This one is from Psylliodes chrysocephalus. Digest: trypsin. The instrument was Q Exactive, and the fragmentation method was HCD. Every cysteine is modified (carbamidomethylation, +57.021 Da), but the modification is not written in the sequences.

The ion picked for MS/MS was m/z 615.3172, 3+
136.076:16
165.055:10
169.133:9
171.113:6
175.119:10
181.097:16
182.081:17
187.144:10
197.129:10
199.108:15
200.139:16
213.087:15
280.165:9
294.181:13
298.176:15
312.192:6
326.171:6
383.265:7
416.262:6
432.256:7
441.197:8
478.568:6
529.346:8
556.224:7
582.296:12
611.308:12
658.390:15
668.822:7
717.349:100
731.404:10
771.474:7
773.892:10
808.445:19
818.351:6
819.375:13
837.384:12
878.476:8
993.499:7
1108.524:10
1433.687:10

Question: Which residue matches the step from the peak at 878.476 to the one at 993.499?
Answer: Observed difference: 115.023. Matching residue: aspartate (D). Residue mass: 115.027.

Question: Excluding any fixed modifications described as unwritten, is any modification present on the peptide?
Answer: No, nothing to report.

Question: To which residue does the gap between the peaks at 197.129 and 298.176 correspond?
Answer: The difference is 101.047, which corresponds to threonine (T), residue mass 101.048.

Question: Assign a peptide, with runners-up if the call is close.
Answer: VPTIPDLDDFDALKER (prob. 0.99)

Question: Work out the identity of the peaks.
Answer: 175.119 = y1 | 432.256 = y3 | 731.404 = y6 | 878.476 = y7 | 993.499 = y8 | 1108.524 = y9 | 611.308 = y10 2+ | 668.822 = y11 2+ | 1433.687 = y12 | 717.349 = y12 2+ | 773.892 = y13 2+ | 582.296 = y15 3+ | 197.129 = b2 | 298.176 = b3 | 280.165 = b3-H2O | 169.133 = a2 | 171.113 = internal PT-CO | 181.097 = internal PT-H2O | 199.108 = internal PT | 213.087 = internal PD | 294.181 = internal PTI-H2O | 312.192 = internal PTI | 326.171 = internal IPD | 441.197 = internal PDLD | 556.224 = internal PDLDD